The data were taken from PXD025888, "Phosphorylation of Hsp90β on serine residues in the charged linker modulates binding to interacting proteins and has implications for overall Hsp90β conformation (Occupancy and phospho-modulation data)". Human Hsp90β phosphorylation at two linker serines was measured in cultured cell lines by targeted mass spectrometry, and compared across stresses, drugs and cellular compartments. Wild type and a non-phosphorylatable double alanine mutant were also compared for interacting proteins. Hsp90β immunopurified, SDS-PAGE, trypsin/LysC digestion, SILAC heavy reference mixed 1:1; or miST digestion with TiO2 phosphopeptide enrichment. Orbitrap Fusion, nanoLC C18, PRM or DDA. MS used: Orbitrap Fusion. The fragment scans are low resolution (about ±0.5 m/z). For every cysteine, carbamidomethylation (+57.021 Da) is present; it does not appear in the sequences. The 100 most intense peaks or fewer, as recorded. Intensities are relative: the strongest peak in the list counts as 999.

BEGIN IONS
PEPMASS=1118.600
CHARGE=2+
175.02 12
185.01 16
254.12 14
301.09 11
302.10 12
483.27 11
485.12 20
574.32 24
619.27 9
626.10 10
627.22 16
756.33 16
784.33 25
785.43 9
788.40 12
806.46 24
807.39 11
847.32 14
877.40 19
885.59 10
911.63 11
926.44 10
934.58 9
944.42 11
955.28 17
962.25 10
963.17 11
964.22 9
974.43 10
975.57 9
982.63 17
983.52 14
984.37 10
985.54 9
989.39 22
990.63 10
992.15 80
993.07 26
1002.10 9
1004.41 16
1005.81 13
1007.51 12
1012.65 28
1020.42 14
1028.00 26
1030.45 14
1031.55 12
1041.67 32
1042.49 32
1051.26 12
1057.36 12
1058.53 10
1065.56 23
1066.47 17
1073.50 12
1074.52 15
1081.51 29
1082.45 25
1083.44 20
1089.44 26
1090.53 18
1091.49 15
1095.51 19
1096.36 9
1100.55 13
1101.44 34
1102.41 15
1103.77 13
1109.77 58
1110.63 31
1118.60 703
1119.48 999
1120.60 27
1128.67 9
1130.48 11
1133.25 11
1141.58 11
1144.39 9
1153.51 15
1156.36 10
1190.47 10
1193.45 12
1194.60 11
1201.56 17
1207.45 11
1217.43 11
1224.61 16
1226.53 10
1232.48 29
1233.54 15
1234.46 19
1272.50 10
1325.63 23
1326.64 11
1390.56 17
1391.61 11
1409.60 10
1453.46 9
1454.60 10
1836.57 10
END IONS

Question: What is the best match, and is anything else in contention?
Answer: R[+10.0083]SPSK[+8.0142]PLPEVTDEYK[+8.0142]NDVK[+8.0142] [99%]

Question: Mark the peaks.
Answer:
- 992.15: y17²⁺ or b17²⁺
- 1109.77: parent-H2O²⁺
- 1041.67: b18²⁺
- 784.33: b7
- 574.32: b5
- 1325.63: b12
- 756.33: a7
- 1326.64: b12 isotope
- 911.63: y7
- 483.27: y4
- 1226.53: y10
- 1454.60: b13
- 785.43: b7 isotope
- 619.27: y5

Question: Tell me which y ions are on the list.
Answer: y4, y5, y7 and y10.

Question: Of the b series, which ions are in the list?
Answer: b5, b7, b12, b13 and b18.

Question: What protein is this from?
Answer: Lupus La protein (SSB, P05455), residues 91 to 109.

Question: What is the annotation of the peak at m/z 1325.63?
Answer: m/z 1325.63 is due to b12, that is, the first 12 residues (RSPSKPLPEVTD), charge 1+.